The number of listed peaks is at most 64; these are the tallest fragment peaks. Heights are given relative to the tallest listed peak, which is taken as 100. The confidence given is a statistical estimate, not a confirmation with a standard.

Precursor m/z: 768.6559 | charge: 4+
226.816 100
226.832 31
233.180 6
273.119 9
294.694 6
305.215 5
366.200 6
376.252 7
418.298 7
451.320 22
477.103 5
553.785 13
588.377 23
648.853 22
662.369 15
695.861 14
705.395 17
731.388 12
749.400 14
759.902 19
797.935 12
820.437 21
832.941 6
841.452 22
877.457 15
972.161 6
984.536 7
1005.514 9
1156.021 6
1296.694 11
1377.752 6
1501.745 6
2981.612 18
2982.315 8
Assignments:
451.320 → y1
588.377 → y2
294.694 → y2^2
1296.694 → y9
648.853 → y9^2
705.395 → y10^2
797.935 → y12^2
841.452 → y13^2
418.298 → b1
662.369 → b3
749.400 → b4
820.437 → b5
877.457 → b6
1005.514 → b7
832.941 → y13-17^2
731.388 → b4-18
273.119 → internal-TGN
305.215 → intact tag
Proposed sequence: (+304.21)-IEDSAGQTGNISNAIGSVNDVHHK(+304.21)
Conf.: 99%
Modifications: a TMTpro tag on the N-terminus and a TMTpro tag on K24; Calculated mass: 3070.5929 Da; Precursor mass error: +0.5 ppm; Backbone bonds with an ion: 12 of 23; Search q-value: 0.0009; Protein match: Cell wall surface anchor family protein (Bd1712, Q6MMC4); Position in protein: 1034-1057; Taxon: Bdellovibrio bacteriovorus; Neutral mass: 3070.594 Da

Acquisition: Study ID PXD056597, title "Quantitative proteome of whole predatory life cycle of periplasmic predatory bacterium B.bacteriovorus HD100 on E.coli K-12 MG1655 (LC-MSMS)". The sample was sourced from Bdellovibrio bacteriovorus HD100. Sample conditions: strain: HD100 and K-12 MG1655; material: cell pellet; genotype: wild type; medium: Ca/HEPES buffer. The sample was digested using trypsin. Instrument | Orbitrap Fusion Lumos.